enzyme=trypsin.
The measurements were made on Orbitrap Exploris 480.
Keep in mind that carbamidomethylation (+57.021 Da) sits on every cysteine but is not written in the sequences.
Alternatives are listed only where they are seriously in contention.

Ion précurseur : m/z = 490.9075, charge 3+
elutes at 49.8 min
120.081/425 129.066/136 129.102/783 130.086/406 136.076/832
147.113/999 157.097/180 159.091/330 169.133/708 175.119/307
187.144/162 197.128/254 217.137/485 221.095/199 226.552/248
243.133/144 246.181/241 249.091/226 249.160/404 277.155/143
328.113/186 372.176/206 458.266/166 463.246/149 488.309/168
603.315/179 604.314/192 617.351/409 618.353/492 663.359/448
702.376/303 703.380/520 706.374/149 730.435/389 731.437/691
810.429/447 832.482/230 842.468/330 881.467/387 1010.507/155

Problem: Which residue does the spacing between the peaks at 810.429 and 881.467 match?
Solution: Difference 71.038, in line with alanine (A) (residue mass 71.037).

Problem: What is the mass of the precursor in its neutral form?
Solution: A neutral mass of 1469.701 Da follows from (m/z − 1.00728) × 3.

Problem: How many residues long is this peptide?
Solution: The peptide is 12 residues long.

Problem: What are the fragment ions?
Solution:
217.137  a2+
663.359  y5+
810.429  y6+
120.081  imm F
881.467  y7+
175.119  y1+
1010.507  y8+
463.246  y3+

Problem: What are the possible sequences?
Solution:
1. IMDTEAFSICKR - 99%

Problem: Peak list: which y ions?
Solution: y1, y3, y5, y6, y7 and y8.

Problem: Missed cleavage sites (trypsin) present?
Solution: 1, on the C-terminal side of K11.

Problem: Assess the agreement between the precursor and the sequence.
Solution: We calculate m/z 490.9075, so the error is 0.0 ppm.

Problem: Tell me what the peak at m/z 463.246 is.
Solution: At m/z 463.246: y3+, corresponding to the last 3 residues (CKR), charge 1+.